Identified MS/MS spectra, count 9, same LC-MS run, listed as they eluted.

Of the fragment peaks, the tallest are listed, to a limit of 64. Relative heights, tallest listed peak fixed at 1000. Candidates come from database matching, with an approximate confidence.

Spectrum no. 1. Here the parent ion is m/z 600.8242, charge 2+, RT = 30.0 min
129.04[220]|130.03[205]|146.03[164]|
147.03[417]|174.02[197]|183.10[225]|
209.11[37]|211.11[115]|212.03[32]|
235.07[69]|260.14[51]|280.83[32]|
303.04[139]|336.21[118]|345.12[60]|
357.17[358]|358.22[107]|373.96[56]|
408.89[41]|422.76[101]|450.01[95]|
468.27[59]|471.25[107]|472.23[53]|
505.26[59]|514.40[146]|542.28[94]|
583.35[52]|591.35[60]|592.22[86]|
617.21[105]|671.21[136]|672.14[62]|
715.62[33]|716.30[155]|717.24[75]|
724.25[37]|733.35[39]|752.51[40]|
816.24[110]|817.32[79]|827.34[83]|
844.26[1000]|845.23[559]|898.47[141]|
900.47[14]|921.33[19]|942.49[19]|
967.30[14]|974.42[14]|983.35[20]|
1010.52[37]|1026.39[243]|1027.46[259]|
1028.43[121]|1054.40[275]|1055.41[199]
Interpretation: [Acetyl]-MEASRVQPIK (almost certain, 99%)
Modifications: acetylation on the N-terminus | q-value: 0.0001
Fragment matches: {"b7": 844.26, "b7 isotope": 845.23, "y1": 147.03, "y3": 357.17, "b9": 1054.40, "y9": 1027.46, "y1-H2O": 129.04, "b9 isotope": 1055.41, "b1": 174.02, "a1": 146.03, "b6": 716.30, "y9++": 514.40, "y8": 898.47, "b2": 303.04, "y9 isotope": 1028.43, "y3 isotope": 358.22, "b8++": 471.25, "b5": 617.21, "b7++": 422.76, "y8++": 450.01, "b7-NH3 or y7": 827.34, "b6 isotope": 717.24, "y4-NH3": 468.27, "y9-H2O++": 505.26, "b3": 373.96, "y2": 260.14, "y9-NH3": 1010.52}

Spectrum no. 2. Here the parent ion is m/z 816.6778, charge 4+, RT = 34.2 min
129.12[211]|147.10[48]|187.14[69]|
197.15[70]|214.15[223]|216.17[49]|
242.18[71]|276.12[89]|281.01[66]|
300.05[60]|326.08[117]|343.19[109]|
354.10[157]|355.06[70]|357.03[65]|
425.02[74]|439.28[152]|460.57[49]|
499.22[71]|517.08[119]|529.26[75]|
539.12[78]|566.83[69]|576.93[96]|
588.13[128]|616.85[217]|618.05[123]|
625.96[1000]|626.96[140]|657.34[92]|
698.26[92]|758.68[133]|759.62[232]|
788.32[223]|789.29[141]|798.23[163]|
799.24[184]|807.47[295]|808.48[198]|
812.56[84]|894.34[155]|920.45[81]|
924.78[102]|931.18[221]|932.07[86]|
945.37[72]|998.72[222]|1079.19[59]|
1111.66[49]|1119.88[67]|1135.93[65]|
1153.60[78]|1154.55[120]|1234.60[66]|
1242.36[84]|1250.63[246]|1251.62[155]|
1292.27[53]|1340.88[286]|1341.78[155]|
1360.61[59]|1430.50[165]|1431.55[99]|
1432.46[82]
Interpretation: QITLQPTTAAGERGSANTSEPPTANIKPTPSK (highly likely, 90%)
Modifications: none | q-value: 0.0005
Fragment matches: {"y12++": 625.96, "y27++": 1340.88, "y12": 1250.63, "a2": 214.15, "b20-H2O++": 998.72, "y1-H2O": 129.12, "y12 isotope": 1251.62, "y27+++": 894.34, "b4-NH3": 439.28, "b3-NH3": 326.08, "b3": 343.19, "y6": 657.34, "p-H2O++++": 812.56, "y18++": 920.45, "y11": 1153.60, "y5": 529.26, "b2": 242.18, "y22++": 1119.88, "y26++": 1292.27, "y2-H2O": 216.17, "y1": 147.10}

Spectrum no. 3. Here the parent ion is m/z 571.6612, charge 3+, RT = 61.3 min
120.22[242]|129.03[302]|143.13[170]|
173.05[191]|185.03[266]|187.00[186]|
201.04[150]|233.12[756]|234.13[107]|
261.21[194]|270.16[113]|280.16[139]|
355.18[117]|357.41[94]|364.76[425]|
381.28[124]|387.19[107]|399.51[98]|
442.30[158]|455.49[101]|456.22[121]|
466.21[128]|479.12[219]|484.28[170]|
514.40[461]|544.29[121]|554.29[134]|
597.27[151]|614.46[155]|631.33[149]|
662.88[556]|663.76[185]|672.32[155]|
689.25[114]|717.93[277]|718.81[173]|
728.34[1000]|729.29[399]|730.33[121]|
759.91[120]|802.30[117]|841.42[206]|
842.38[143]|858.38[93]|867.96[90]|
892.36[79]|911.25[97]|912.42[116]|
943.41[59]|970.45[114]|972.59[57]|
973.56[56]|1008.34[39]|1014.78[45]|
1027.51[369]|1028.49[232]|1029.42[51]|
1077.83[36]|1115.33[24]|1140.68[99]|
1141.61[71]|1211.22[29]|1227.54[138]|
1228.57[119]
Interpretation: FIQPSIGELPSALKGR (almost certain, 99%)
Modifications: none | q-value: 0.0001
Fragment matches: {"y7": 728.34, "a2": 233.12, "y13++": 662.88, "y10++": 514.40, "y7++": 364.76, "y7 isotope": 729.29, "y10": 1027.51, "y10 isotope": 1028.49, "y8": 841.42, "b2": 261.21, "b9-H2O++": 484.28, "y13+++": 442.30, "y12++": 614.46, "y6": 631.33, "y8 isotope": 842.38, "y12": 1227.54, "y5": 544.29, "y4-NH3": 456.22, "y12 isotope": 1228.57, "y9": 970.45, "y11": 1140.68, "y11 isotope": 1141.61}

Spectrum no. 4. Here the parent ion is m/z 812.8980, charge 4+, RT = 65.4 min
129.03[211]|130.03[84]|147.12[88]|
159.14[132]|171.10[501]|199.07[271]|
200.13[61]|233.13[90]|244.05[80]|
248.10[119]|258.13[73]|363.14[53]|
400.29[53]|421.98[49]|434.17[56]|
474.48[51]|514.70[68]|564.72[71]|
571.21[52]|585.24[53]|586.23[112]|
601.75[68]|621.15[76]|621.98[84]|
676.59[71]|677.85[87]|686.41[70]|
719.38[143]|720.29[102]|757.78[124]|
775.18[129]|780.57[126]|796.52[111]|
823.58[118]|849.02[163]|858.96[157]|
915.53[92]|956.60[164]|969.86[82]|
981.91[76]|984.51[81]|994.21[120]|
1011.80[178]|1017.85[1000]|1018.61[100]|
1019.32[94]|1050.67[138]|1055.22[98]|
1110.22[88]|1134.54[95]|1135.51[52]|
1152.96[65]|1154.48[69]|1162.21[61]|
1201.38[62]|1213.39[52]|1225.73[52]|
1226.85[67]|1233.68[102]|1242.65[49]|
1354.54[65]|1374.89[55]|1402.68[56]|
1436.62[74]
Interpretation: VVADGEGRPDEQWIFISSKDADLTNAADTK (almost certain, 99%)
Modifications: none | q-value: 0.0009
Fragment matches: {"y28+++": 1017.85, "a2": 171.10, "b2": 199.07, "y1-H2O": 129.03, "y16++": 849.02, "y29+++": 1050.67, "W immonium": 159.14, "y15++": 775.18, "b18++": 994.21, "y2": 248.10, "y11": 1134.54, "y10": 1019.32, "b25+++": 915.53, "y1": 147.12, "y14": 1436.62, "y4": 434.17, "y3": 363.14, "y11 isotope": 1135.51, "b6": 571.21}

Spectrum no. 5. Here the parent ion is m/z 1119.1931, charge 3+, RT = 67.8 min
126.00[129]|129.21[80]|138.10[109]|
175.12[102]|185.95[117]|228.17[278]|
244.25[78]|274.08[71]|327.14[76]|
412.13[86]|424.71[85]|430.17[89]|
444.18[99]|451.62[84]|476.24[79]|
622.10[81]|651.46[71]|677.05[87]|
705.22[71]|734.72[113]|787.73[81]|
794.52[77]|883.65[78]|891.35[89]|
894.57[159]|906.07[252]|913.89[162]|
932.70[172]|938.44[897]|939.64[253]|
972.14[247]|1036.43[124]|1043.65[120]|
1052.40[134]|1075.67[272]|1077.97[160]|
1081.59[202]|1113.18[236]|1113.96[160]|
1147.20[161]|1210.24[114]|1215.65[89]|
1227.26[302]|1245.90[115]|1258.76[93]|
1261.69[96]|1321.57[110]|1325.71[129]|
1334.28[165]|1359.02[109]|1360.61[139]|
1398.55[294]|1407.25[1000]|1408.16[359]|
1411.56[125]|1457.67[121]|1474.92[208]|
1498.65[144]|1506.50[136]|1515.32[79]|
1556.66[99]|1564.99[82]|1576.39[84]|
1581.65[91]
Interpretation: INVDTPPEAHQNVDFGGSDRWWEQTDLTK (almost certain, 99%)
Modifications: none | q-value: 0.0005
Fragment matches: {"y24++": 1407.25, "y24+++": 938.44, "b2": 228.17, "b20++": 1075.67, "y25+++": 972.14, "p-H2O+++": 1113.18, "y28+++": 1081.59, "y15++": 913.89, "y18++": 1077.97, "b26++": 1498.65, "y25++": 1457.67, "y27+++": 1043.65, "y21++": 1245.90, "y20++": 1210.24, "y23++": 1359.02, "b22++": 1261.69, "y27++": 1564.99, "y1-H2O": 129.21, "y26++": 1515.32, "y4": 476.24, "b3": 327.14, "y6": 705.22}

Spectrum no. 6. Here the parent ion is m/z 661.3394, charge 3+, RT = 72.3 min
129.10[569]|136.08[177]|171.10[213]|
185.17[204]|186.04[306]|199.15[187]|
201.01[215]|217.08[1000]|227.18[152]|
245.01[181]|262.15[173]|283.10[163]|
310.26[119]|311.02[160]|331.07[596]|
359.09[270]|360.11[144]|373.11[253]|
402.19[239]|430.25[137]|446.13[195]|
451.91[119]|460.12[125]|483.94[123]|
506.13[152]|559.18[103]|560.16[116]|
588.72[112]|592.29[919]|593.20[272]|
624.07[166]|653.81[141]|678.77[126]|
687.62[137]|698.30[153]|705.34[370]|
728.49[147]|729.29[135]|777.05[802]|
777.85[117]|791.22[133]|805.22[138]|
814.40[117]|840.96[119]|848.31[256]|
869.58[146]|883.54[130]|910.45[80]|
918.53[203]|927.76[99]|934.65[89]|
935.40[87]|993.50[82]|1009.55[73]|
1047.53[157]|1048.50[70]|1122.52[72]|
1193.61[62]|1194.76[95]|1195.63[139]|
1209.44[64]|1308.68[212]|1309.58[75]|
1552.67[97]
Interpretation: TDNVPFNFENVLPGKYK (almost certain, 99%)
Modifications: none | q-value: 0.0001
Fragment matches: {"b2": 217.08, "y5": 592.29, "y13++": 777.05, "b3": 331.07, "y1-H2O": 129.10, "y6": 705.34, "y5 isotope": 593.20, "a4": 402.19, "y11": 1308.68, "y8 or b16++": 918.53, "Y immonium": 136.08, "y9": 1047.53, "y12++": 728.49, "b4": 430.25, "y15++": 883.54, "y2": 310.26, "y13": 1552.67, "y10": 1194.76, "y11 isotope": 1309.58, "y9 isotope": 1048.50}

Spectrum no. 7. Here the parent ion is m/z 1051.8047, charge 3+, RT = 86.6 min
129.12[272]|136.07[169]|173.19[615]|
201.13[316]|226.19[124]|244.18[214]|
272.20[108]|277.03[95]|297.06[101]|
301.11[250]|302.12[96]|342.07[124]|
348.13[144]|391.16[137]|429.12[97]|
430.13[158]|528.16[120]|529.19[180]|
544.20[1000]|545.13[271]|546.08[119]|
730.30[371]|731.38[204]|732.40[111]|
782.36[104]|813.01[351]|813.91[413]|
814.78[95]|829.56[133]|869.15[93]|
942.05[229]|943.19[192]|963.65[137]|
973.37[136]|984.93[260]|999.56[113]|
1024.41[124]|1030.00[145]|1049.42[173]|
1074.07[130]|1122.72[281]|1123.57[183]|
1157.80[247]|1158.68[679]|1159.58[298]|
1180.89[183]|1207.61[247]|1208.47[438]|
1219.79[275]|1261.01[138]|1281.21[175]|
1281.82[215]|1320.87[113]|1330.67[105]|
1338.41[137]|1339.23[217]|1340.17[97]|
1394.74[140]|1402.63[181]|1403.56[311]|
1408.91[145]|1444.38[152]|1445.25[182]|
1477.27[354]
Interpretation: TVM[Oxidation]ENFVAFVDKCCAADDKEACFAVEGPK (highly likely, 90%)
Modifications: oxidation on M3 | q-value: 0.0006
Fragment matches: {"y22++": 1158.68, "a2": 173.19, "y23++": 1208.47, "y7-NH3": 730.30, "y27++": 1477.27, "b2": 201.13, "y26++": 1403.56, "y1-H2O": 129.12, "y3": 301.11, "y25++": 1339.23, "y2": 244.18, "y7-NH3 isotope": 731.38, "y5": 529.19, "y4": 430.13, "b3": 348.13, "y26-H2O++": 1394.74, "y2-H2O": 226.19}

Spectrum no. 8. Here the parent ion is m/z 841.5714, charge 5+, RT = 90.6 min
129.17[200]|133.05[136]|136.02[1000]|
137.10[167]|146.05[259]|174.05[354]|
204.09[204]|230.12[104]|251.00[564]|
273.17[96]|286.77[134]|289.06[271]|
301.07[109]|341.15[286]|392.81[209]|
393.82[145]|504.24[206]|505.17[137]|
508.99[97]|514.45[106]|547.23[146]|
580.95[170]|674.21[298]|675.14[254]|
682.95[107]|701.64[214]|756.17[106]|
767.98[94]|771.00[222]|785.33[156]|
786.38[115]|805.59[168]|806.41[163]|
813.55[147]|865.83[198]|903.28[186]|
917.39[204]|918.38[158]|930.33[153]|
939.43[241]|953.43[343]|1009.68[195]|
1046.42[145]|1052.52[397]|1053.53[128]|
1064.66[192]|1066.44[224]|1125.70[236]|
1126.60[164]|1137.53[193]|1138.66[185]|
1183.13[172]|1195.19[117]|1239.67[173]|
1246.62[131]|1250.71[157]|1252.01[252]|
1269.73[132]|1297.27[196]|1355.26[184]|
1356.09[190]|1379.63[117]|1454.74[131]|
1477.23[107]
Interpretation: [Acetyl]-MDYGGGFEDHELREAQREYLDFLDDDQDQGLYHGK (highly likely, 90%)
Modifications: acetylation on the N-terminus | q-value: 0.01
Fragment matches: {"Y immonium": 136.02, "b1": 174.05, "y6": 674.21, "y3": 341.15, "b2": 289.06, "a1": 146.05, "b16++": 939.43, "y4": 504.24, "y2": 204.09, "y8": 917.39, "y10++": 580.95, "y7-NH3": 785.33, "b4": 508.99}

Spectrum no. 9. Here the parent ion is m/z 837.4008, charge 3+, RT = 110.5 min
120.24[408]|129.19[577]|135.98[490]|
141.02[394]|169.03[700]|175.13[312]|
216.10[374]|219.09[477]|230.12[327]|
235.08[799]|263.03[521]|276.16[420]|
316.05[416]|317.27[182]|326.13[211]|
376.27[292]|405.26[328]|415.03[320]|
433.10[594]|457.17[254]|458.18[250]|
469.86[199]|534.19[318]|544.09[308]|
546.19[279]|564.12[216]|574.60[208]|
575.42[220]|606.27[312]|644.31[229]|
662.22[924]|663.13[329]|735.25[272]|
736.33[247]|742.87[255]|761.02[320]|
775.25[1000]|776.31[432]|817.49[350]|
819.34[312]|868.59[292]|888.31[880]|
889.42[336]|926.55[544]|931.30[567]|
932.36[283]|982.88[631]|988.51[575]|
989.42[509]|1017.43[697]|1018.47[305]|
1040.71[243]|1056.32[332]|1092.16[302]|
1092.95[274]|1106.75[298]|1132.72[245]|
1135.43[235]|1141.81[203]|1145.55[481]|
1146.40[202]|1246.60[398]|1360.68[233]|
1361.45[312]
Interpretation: DFSTIESQLQDTQELLQEETR (almost certain, 99%)
Modifications: none | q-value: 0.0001
Fragment matches: {"y6": 775.25, "y5": 662.22, "y7": 888.31, "a2": 235.08, "y8": 1017.43, "b4-H2O": 433.10, "b2": 263.03, "y9": 1145.55, "y6 isotope": 776.31, "y2": 276.16, "y10": 1246.60, "y7 isotope": 889.42, "y5 isotope": 663.13, "y3": 405.26, "y4": 534.19, "y1": 175.13, "y11": 1361.45, "y8 isotope": 1018.47, "b15++": 868.59, "b5-H2O": 546.19, "y5-H2O": 644.31, "b10++": 575.42, "b5": 564.12, "y9 isotope": 1146.40}

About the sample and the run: Sample species: Xenopus laevis. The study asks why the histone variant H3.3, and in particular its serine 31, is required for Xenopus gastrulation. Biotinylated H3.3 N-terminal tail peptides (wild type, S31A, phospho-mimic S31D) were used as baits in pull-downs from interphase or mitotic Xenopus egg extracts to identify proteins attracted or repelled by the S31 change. Recorded for this sample: material: egg extract; extract: biotinylated H3.3 N-terminal tail peptide pull-down, streptavidin beads. Digested with trypsin. The fragmentation method was HCD, and the measurements were made on Orbitrap Fusion. Fragment tolerance: 0.5 m/z.